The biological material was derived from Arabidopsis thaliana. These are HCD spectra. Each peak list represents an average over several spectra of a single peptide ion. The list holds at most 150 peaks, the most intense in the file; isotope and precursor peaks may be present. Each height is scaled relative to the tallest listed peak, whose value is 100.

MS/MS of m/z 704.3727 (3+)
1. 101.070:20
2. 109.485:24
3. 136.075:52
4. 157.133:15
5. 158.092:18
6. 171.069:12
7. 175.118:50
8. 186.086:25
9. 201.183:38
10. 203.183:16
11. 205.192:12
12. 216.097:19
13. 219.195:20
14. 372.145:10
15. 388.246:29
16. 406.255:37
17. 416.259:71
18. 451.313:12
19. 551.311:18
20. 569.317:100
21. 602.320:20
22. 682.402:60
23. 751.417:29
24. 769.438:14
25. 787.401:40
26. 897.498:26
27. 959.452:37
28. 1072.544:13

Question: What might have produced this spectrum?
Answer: [iTRAQ8plex]-TYLSQAALGDANADAIGR (0.99)

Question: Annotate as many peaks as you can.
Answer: 569.317 -> b2+, 416.259 -> y4+, 682.402 -> b3+, 136.075 -> imm. Y, 175.118 -> y1+, 787.401 -> y8+, 406.255 -> b1+, 959.452 -> y10+, 751.417 -> b4-H2O+, 897.498 -> b5+, 186.086 -> int(AN), 101.070 -> imm. Q, 602.320 -> y6+, 216.097 -> int(SQ), 158.092 -> y1-NH3+, 551.311 -> b2-H2O+, 769.438 -> b4+, 1072.544 -> y11+, 372.145 -> int(DANA)

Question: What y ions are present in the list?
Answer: y1, y4, y6, y8, y10 and y11.

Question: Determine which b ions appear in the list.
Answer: b1, b2, b3, b4 and b5.

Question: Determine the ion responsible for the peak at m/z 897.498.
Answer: The annotation at m/z 897.498 is b5+, which stands for the first 5 residues (TYLSQ), charge 1+.

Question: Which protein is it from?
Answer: Ribulose bisphosphate carboxylase/oxygenase activase, chloroplastic (RCA, P10896), residues 415 to 432.